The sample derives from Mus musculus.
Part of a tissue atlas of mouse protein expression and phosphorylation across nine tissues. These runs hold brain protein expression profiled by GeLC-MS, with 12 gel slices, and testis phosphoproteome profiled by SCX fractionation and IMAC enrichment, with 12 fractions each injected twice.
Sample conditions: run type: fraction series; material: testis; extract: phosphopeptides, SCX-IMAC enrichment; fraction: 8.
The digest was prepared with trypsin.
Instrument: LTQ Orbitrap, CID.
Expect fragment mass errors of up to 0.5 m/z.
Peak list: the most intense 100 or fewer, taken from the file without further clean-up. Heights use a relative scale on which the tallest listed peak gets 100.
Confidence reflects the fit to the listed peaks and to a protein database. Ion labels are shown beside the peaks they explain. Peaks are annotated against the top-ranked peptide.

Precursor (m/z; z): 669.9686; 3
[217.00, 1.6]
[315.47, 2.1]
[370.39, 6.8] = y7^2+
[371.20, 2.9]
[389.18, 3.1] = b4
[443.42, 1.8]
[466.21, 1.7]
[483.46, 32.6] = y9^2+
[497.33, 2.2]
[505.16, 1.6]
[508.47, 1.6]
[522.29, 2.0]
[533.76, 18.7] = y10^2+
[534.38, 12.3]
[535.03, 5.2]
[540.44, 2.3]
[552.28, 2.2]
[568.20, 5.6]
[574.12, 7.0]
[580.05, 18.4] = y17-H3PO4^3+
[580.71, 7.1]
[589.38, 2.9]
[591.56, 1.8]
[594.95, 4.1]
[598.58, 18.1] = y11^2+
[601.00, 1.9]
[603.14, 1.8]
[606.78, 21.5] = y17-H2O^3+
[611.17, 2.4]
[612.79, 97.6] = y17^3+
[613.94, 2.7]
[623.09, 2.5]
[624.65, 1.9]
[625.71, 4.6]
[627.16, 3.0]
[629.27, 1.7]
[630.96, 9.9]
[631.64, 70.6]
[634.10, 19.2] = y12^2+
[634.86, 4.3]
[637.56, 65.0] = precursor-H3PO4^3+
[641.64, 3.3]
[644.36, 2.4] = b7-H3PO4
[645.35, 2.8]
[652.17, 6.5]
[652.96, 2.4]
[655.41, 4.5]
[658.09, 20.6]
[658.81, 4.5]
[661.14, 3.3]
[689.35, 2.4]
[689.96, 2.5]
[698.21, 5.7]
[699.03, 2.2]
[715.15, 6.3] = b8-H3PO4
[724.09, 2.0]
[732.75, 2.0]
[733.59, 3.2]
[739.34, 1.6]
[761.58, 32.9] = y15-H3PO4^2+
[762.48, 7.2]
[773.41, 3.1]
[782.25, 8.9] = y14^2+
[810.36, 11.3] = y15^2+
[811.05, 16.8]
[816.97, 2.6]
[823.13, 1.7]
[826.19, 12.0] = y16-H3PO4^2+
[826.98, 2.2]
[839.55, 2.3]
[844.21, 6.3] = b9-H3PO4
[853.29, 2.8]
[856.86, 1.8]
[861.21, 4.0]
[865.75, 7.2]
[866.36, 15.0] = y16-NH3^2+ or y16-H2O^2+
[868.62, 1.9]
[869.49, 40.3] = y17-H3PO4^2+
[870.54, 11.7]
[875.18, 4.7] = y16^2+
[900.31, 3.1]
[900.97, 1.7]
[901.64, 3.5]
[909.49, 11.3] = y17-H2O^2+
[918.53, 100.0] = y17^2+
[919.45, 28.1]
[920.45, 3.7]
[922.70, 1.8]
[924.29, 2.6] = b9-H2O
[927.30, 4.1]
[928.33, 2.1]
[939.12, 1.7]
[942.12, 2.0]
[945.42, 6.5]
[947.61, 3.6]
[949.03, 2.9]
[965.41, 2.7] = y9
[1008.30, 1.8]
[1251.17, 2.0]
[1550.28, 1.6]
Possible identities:
1) TASEGS(ph)EAETPEAPKQPAK, low
2) TASEGSEAET(ph)PEAPKQPAK, low
Organism: Mus musculus